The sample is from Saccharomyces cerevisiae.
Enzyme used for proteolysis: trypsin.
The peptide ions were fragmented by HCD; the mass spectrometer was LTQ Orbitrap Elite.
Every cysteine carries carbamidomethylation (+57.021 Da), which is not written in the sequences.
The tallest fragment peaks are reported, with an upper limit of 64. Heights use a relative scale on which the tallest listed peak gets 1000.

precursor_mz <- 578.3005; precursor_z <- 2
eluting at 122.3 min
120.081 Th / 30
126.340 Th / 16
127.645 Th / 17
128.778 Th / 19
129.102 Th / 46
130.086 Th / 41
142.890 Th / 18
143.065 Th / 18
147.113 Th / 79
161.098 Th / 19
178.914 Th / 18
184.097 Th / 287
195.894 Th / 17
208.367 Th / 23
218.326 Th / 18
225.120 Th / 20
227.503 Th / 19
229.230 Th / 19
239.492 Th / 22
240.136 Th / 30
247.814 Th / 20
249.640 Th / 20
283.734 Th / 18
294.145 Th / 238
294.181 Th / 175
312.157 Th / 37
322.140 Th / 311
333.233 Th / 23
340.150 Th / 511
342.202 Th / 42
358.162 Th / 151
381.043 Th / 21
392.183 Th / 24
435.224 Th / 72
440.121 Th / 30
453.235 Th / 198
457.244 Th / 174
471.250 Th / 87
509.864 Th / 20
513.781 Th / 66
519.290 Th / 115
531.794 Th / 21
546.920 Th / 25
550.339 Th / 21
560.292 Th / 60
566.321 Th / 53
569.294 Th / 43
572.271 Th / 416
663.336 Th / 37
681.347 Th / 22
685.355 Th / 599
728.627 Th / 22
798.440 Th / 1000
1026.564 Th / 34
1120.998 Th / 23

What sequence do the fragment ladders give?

Precursor at m/z 578.3005 and 2+, hence neutral mass 1154.586 Da.

Reading the y ions from the C-terminus, with water plus a proton (19.018) as the start:
y1 147.113: +128.095 = K
y2 294.181: +147.068 = F
y3 457.244: +163.063 = Y
y4 572.271: +115.027 = D
y5 685.355: +113.084 = L/I
y6 798.440: +113.085 = L/I
Gap between the last y ion and the whole peptide (MH+): 357.15 = an unassigned stretch

b ions in order from the N-terminus, measured from a proton (1.007):
b ion 358.162: +357.155 = an unassigned stretch
b ion 471.250: +113.088 = L/I

From these steps alone: (357.155 Da)LLDYFK. L is written for L/I.

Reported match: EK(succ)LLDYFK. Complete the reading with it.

Gap 357.155 -> EK(succ) (357.154)
Peptide mass: 1154.586 Da (calculated).

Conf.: almost certain
Peaks accounted for: 147.11 y1 | 294.18 y2 | 457.24 y3 | 572.27 y4 | 685.36 y5 | 798.44 y6 | 513.78 y7 2+ | 358.16 b2 | 471.25 b3 | 129.10 y1-H2O | 130.09 y1-NH3 | 340.15 b2-H2O | 453.24 b3-H2O | 566.32 b4-H2O | 681.35 b5-H2O | 569.29 p-H2O 2+ | 342.20 int K(succ)L | 392.18 int LDY | 120.08 imm. F